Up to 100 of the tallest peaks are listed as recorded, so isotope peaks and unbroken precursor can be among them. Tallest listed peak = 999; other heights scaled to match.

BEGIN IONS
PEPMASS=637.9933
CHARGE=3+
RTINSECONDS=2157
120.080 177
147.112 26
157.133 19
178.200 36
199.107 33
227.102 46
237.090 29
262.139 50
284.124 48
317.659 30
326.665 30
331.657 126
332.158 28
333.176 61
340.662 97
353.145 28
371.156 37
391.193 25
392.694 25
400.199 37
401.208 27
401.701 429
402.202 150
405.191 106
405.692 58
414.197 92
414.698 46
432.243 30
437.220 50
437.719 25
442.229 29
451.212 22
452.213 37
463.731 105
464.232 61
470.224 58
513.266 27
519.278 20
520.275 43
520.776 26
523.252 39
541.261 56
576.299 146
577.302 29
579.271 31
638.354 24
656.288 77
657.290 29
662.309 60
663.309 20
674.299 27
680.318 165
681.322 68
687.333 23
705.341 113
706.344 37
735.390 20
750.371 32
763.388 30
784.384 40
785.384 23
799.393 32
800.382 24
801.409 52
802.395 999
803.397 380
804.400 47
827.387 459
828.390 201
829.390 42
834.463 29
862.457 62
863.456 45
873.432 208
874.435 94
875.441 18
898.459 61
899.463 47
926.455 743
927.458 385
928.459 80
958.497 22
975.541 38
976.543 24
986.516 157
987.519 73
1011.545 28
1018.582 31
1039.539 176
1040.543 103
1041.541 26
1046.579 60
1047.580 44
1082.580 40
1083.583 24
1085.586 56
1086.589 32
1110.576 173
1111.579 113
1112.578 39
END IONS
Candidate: RFM(+15.99)QTFVLAPEGSVAN(+0.98)K
Estimated confidence: 99%
PTMs: oxidation on M3 and deamidation on N16
Molecular formula: C85H134N22O26S
Mass error: +1.1 ppm
Matched intensity: 91%
Residues whose order the peaks leave open: R1-M3
Annotation: y(1) at 147.112 | y(2) at 262.139 | y(3) at 333.176 | y(4) at 432.243 | y(5) at 519.278 | y(6) at 576.299 | y(7) at 705.341 | y(8) at 802.395 | y(8)++ at 401.701 | y(9) at 873.432 | y(9)++ at 437.220 | y(10) at 986.516 | y(11) at 1085.586 | b(3) at 451.212 | b(4) at 579.271 | b(5) at 680.318 | b(5)++ at 340.662 | b(6) at 827.387 | b(6)++ at 414.197 | b(7) at 926.455 | b(7)++ at 463.731 | b(8) at 1039.539 | b(8)++ at 520.275 | b(9) at 1110.576 | y(7)-H2O at 687.333 | y(8)-H2O at 784.384 | y(8)-H2O++ at 392.694 | b(5)-H2O at 662.309 | b(5)-H2O++ at 331.657 | b(6)-CH4SO at 763.388 | b(6)-H2O++ at 405.191 | b(7)-CH4SO at 862.457 | b(8)-CH4SO at 975.541 | b(9)-CH4SO at 1046.579 | a(6) at 799.393 | a(7) at 898.459 | a(8) at 1011.545 | a(9) at 1082.580 | int PE-CO at 199.107 | int PE at 227.102 | int PEG at 284.124 | int PEGS at 371.156 | int PEGSV at 470.224 | int PEGSVA at 541.261 | Imm-F at 120.080 | b(5)-H2O++ 13C at 332.158 | y(8)++ 13C at 402.202 | b(6)-H2O++ 13C at 405.692 | b(6)++ 13C at 414.698 | y(9)++ 13C at 437.719 | b(7)++ 13C at 464.232 | b(8)++ 13C at 520.776 | y(6) 13C at 577.302 | b(5)-H2O 13C at 663.309 | b(5) 13C at 681.322 | y(7) 13C at 706.344 | y(8)-H2O 13C at 785.384 | y(8) 13C at 803.397 | y(8) 13C2 at 804.400 | b(6) 13C at 828.390 | b(6) 13C2 at 829.390 | b(7)-CH4SO 13C at 863.456 | y(9) 13C at 874.435 | y(9) 13C2 at 875.441 | a(7) 13C at 899.463 | b(7) 13C at 927.458 | b(7) 13C2 at 928.459 | b(8)-CH4SO 13C at 976.543 | y(10) 13C at 987.519 | b(8) 13C at 1040.543 | b(8) 13C2 at 1041.541 | b(9)-CH4SO 13C at 1047.580 | a(9) 13C at 1083.583 | y(11) 13C at 1086.589 | b(9) 13C at 1111.579 | b(9) 13C2 at 1112.578

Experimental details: Species listed for the study: Homo sapiens and Rattus norvegicus. Peptides were generated by digestion with trypsin. MS instrument: Orbitrap Fusion Lumos | fragmentation: HCD.